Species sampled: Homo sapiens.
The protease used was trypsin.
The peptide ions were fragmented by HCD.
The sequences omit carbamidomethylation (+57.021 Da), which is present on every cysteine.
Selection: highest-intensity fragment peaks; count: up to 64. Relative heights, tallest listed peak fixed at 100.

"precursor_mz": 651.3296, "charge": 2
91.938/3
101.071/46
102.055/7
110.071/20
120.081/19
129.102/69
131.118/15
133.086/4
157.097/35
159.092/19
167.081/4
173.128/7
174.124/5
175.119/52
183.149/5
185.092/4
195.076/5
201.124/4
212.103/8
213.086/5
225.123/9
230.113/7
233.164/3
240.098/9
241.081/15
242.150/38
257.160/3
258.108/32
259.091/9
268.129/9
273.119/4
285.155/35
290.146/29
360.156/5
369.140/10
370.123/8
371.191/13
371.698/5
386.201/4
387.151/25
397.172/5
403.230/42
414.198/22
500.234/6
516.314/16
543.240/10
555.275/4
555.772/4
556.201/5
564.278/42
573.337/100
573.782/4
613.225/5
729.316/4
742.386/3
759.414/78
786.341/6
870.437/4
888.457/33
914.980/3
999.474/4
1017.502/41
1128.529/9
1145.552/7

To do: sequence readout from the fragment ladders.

The precursor appears at m/z 651.3296 with charge 2+; its neutral mass is 1300.645 Da.

y ions in order from the C-terminus, measured from water plus a proton (19.018):
y1 175.119: +156.101 = R
y2 290.146: +115.027 = D
y3 403.230: +113.084 = L/I
y4 516.314: +113.084 = L/I
y5 573.337: +57.023 = G
y6 759.414: +186.077 = W
y7 888.457: +129.043 = E
y8 1017.502: +129.045 = E
y9 1145.552: +128.050 = Q
Subtract the last y ion from the whole peptide (MH+): 156.10 = a gap consistent with R, or G + V

b ions: N-terminus first, starting mass one proton (1.007):
b? 157.097: +156.090 = a gap consistent with R, or G + V
b? 285.155: +128.058 = Q
b? 414.198: +129.043 = E
b? 543.240: +129.042 = E
b? 729.316: +186.076 = W
b? 786.341: +57.025 = G

Reading, N- to C-terminus: [156.090 Da]QEEWGLLDR (unresolved stretches are given as masses). Leu and Ile weigh the same, so both are written L.

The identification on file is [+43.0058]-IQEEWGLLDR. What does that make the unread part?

- [+43.0058]-I: calculated 156.090, observed 156.090
Whole peptide: calculated 1300.641 Da, measured 1300.645.

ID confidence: high, 99%
Annotation:
mz,ion
573.34,y5
759.41,y6
129.10,a1
175.12,y1
101.07,imm(Q)
564.28,y9-H2O++
403.23,y3
1017.50,y8
285.16,b2
157.10,b1
888.46,y7
258.11,internal QE
290.15,y2
387.15,internal QEE
414.20,b3
159.09,imm(W)
516.31,y4
241.08,internal EE-H2O
369.14,internal QEE-H2O
543.24,b4
268.13,b2-NH3
1128.53,y9-NH3
259.09,internal EE
240.10,internal QE-H2O
1145.55,y9
230.11,internal QE-CO
102.06,imm(E)
786.34,b6
397.17,b3-NH3
371.70,y6-NH3++
386.20,a3
273.12,y2-NH3
729.32,b5
257.16,a2
742.39,y6-NH3